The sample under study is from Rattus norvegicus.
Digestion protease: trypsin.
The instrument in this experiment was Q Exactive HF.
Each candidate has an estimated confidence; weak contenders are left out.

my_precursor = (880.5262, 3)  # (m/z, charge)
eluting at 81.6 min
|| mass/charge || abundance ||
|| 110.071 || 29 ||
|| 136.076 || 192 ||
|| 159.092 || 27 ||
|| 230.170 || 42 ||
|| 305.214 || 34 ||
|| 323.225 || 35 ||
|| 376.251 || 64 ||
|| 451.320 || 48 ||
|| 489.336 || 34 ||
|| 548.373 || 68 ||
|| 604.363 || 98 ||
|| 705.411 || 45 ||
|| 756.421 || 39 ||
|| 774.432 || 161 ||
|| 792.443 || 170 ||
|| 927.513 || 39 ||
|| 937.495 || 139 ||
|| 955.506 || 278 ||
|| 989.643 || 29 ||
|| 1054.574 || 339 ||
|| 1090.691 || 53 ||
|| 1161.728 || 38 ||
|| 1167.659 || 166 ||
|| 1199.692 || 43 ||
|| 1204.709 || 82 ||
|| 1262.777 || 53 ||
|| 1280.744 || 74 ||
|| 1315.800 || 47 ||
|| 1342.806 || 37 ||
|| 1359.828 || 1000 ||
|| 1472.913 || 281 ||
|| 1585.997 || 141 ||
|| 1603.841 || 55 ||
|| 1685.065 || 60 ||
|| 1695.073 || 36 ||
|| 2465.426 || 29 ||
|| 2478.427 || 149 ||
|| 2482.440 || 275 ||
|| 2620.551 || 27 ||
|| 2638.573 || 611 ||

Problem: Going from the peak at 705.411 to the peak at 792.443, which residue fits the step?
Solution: Observed 87.032, residue mass 87.032, matched to serine (S).

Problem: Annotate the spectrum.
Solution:
y1+ +K(+304.21) 451.320
y2+ +P 548.373
y6+ 989.643
y7+ +T 1090.691
y8+ +A 1161.728
y9+ +T 1262.777
y10+ +P 1359.828
y11+ +L 1472.913
y12+ +I 1585.997
y13+ +V 1685.065
b1+ +(+304.21)-A 376.251
b2+ +L 489.336
b3+ +D 604.363
b4+ +T 705.411
b5+ +S 792.443
b6+ +Y 955.506
b7+ +V 1054.574
b8+ +I 1167.659
b9+ +L 1280.744
y10-NH3+ 1342.806
b5-H2O+ 774.432
b6-H2O+ 937.495
a6+ 927.513
imm Y 136.076
tag ion 305.214

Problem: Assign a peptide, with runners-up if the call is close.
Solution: (+304.21)-ALDTSYVILPTATATLRPK(+304.21) (confident)